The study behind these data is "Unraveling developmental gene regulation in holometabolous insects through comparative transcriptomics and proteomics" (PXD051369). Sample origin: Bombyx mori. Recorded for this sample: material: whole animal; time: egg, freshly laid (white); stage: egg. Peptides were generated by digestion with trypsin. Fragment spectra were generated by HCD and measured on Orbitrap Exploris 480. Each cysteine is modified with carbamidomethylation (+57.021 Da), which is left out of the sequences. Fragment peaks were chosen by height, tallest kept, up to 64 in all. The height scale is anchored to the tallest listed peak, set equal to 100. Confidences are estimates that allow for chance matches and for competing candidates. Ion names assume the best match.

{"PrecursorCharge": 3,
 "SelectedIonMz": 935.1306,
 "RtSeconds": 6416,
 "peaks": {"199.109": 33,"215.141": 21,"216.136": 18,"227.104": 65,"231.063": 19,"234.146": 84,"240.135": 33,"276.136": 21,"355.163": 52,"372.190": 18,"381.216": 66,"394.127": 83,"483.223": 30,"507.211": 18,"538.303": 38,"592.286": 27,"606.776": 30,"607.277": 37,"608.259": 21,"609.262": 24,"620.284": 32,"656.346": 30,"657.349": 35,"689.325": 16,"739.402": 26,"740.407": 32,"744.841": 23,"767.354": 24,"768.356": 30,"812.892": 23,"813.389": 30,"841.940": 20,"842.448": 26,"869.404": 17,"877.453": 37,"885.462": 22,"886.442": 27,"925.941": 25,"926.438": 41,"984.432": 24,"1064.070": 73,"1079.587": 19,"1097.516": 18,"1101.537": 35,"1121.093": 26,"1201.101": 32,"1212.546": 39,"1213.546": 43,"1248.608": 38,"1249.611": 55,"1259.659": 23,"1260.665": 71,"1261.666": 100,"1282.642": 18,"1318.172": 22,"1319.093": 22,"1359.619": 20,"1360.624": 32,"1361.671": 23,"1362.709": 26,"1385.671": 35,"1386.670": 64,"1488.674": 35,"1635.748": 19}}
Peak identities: 240.135 b3; 538.303 y4; 841.940 y14(2+); 842.448 y14(2+) iso1; 869.404 b8-H2O; 877.453 y15(2+); 925.941 b17-NH3(2+); 926.438 b17-NH3(2+) iso1; 1064.070 y18(2+); 1121.093 y19(2+); 1201.101 y20(2+); 1282.642 y21(2+); 1318.172 y22(2+); 1386.670 b13
Best hit: APAYCNPLYAPAPRPDLWPDYTVR
Estimated confidence: 90%
Elemental formula: C130H187N33O35S
Theoretical neutral mass: 2802.3588 Da
Intensity explained: 22%
Cleavages seen: 9 of 23